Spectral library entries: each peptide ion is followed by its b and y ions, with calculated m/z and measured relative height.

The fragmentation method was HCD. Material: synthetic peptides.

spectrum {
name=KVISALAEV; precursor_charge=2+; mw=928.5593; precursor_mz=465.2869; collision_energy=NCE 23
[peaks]
118.086; 64 "y1" / 228.171; 3 "b2" / 247.129; 20 "y2" / 306.708; 5 "b6^2+" / 318.166; 10 "y3"
341.255; 16 "b3" / 342.226; 15 "b7^2+" / 406.747; 10 "b8^2+" / 428.287; 3 "b4" / 431.250; 4 "y4"
499.324; 17 "b5" / 589.319; 3 "y6" / 612.408; 62 "b6" / 683.445; 93 "b7" / 812.488; 100 "b8"
}

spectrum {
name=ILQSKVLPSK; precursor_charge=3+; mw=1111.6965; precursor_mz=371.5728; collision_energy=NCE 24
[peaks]
147.113; 4 "y1" / 166.102; 1 "y3^2+" / 227.175; 7 "b2" / 234.145; 3 "y2" / 331.198; 21 "y3"
355.234; 1 "b3" / 379.742; 4 "y7^2+" / 443.771; 25 "y8^2+" / 444.282; 17 "y4" / 500.314; 100 "y9^2+"
543.350; 5 "y5" / 570.361; 2 "b5" / 669.429; 7 "b6" / 671.445; 3 "y6" / 758.477; 15 "y7"
}

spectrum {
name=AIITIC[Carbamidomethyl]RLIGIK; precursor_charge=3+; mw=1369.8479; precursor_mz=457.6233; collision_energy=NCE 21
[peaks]
185.128; 10 "b2" / 298.213; 1 "b3" / 486.805; 3 "y8^2+" / 537.329; 23 "y9^2+" / 593.871; 100 "y10^2+"
650.413; 2 "y11^2+"
}

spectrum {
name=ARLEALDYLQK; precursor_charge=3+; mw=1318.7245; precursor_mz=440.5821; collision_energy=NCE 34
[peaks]
147.113; 9 "y1" / 228.146; 9 "b2" / 235.640; 3 "b4^2+" / 271.158; 1 "b5^2+" / 275.171; 14 "y2"
341.230; 6 "b3" / 388.255; 21 "y3" / 470.272; 65 "b4" / 541.309; 100 "b5" / 551.319; 20 "y4"
654.393; 9 "b6" / 666.346; 36 "y5" / 769.420; 22 "b7" / 779.430; 3 "y6" / 932.484; 2 "b8"
}

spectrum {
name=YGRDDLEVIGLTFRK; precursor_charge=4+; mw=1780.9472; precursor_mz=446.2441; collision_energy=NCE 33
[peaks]
147.113; 4 "y1" / 246.614; 1 "b4^2+" / 276.169; 10 "y4^2+" / 303.214; 5 "y2" / 304.127; 18 "b5^2+"
332.711; 8 "y5^2+" / 360.669; 2 "b6^2+" / 361.221; 33 "y6^2+" / 377.193; 2 "b3" / 417.763; 32 "y7^2+"
425.190; 6 "b7^2+" / 450.282; 22 "y3" / 467.298; 8 "y8^2+" / 474.725; 2 "b8^2+" / 492.220; 4 "b4"
531.819; 5 "y9^2+" / 540.302; 2 "y14^3+" / 551.330; 63 "y4" / 607.247; 60 "b5" / 664.414; 16 "y5"
720.331; 25 "b6" / 721.436; 100 "y6" / 834.520; 21 "y7" / 849.374; 34 "b7" / 933.588; 2 "y8"
948.442; 9 "b8" / 1118.548; 2 "b10"
}

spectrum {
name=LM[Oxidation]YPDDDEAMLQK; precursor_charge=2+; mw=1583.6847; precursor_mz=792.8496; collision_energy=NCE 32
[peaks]
147.113; 9 "y1" / 261.127; 100 "b2" / 275.171; 9 "y2" / 360.191; 13 "y6^2+" / 388.255; 11 "y3"
424.190; 16 "b3" / 519.296; 11 "y4" / 581.258; 26 "y10^2+" / 590.333; 12 "y5" / 662.790; 16 "y11^2+"
719.376; 8 "y6" / 834.403; 6 "y7" / 949.430; 9 "y8" / 1064.456; 12 "y9" / 1161.509; 73 "y10"
1324.573; 34 "y11"
}